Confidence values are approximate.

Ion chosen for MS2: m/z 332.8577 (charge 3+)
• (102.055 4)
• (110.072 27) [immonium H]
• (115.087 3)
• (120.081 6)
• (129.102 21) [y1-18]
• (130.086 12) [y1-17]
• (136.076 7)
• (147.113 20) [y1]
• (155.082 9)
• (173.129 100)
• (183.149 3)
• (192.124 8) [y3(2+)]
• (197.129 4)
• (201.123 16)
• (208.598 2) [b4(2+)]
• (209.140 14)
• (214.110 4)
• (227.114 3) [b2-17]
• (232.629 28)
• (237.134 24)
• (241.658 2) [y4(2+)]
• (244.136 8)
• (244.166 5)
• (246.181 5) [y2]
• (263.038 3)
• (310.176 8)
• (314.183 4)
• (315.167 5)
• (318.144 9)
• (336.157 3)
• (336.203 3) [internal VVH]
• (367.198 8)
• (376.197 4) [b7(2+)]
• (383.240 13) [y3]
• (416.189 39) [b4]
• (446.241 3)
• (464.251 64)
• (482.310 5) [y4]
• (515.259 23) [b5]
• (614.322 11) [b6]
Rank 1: SRGDVVHVK (firm, 99%)
PTMs: none
Theoretical neutral mass: 995.5512 Da
Share of listed intensity explained: 36%
Cleavages seen: 5 of 8
Source protein: Inorganic pyrophosphatase 2, mitochondrial (Ppa2, Q91VM9)

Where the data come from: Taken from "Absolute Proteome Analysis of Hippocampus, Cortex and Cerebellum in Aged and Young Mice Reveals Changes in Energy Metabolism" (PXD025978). The material is from Mus musculus. Sample conditions: strain: C57BL/10J; extract: SDS lysate, MED FASP LysC and trypsin digest. Digested with trypsin. MS/MS on Q Exactive HF, fragmentation by HCD.